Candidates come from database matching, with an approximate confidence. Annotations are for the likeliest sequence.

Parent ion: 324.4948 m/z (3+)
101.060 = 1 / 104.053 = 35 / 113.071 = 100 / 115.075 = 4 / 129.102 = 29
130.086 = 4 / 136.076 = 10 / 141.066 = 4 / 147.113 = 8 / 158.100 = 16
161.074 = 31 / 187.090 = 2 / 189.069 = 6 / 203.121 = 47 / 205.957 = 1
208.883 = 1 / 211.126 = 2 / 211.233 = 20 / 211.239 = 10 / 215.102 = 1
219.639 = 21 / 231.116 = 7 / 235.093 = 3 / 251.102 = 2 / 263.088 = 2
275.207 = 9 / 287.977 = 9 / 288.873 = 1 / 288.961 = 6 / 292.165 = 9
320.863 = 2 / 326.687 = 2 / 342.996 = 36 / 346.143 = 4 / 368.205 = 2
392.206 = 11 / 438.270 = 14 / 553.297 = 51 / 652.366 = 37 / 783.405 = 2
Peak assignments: 147.11 = y1 +K, 275.21 = y2 +K, 438.27 = y3 +Y, 219.64 = y3++, 553.30 = y4 +D, 652.37 = y5 +V, 326.69 = y5++, 783.41 = y6 +M, 392.21 = y6++, 189.07 = b2 +GM, 129.10 = y1-H2O, 130.09 = y1-NH3, 211.13 = y3-NH3++, 161.07 = a2, 203.12 = int MV-CO, 215.10 = int VD, 231.12 = int MV, 235.09 = int MM-CO, 263.09 = int MM, 292.17 = int YK, 346.14 = int MVD, 104.05 = M immonium, 136.08 = Y immonium
Proposed peptide: GMMVDYKK [very high, 99%]
Theoretical neutral mass: 970.4616 Da
From protein: CLK4-associating serine/arginine rich protein (CLASRP, Q8N2M8)
Organism: Homo sapiens
Precursor neutral mass: 970.463 Da
Order taken from the database: G1-M2

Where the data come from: This one is from Homo sapiens. The sample: strain: U2OS; material: cells; extract: SUMO-modified peptides enriched; method: Q Exactive HF, fractionated; fraction: fraction 2. The protease here was trypsin. MS/MS fragmentation: HCD.